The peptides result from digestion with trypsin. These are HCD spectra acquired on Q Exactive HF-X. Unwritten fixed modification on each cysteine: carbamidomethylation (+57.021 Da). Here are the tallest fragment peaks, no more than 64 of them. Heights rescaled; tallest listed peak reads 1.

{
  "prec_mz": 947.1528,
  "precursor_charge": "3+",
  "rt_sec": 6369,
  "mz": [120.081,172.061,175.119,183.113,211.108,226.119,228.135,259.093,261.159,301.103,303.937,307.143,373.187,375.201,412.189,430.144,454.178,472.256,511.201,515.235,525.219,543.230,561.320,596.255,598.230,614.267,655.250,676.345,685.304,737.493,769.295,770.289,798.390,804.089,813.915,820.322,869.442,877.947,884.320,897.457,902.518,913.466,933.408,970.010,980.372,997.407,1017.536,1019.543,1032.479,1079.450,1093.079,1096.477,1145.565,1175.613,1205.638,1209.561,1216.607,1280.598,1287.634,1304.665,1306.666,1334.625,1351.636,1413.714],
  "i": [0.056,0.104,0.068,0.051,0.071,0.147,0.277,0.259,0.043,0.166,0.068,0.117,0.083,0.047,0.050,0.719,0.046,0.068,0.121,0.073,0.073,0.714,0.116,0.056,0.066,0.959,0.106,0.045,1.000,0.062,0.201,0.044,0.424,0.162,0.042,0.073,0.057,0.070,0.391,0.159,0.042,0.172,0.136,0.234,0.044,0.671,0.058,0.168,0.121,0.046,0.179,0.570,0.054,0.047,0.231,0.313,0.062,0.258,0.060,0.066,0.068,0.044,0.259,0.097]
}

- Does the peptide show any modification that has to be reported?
  No, none to report.

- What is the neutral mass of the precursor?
  By the relation M = (m/z − 1.00728) × 3, M is 2838.437 Da.

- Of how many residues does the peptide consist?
  It has 25 residues.

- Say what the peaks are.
  120.081 (immonium F), 175.119 (y1), 211.108 (b2-NH3), 228.135 (b2), 412.189 (b4-H2O), 561.320 (y4), 676.345 (y5), 813.915 (y14^2), 869.442 (y15-NH3^2), 877.947 (y15^2), 902.518 (y7), 913.466 (y16^2), 970.010 (y17^2), 1017.536 (y8), 1019.543 (y18^2), 1093.079 (y19^2), 1205.638 (y21^2), 1306.666 (y23^2), 1413.714 (y12)

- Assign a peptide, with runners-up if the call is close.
  LNSDPQFVLAQNVGTTHDLLDICLR (prob. 0.99)

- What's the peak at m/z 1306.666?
  The ion y23^2 gives the peak at m/z 1306.666; it corresponds to the last 23 residues (SDPQFVLAQNVGTTHDLLDICLR), charge 2+.

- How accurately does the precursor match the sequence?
  Compared with the calculated m/z (947.1518), the error amounts to +1.1 ppm.

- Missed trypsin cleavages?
  None were missed.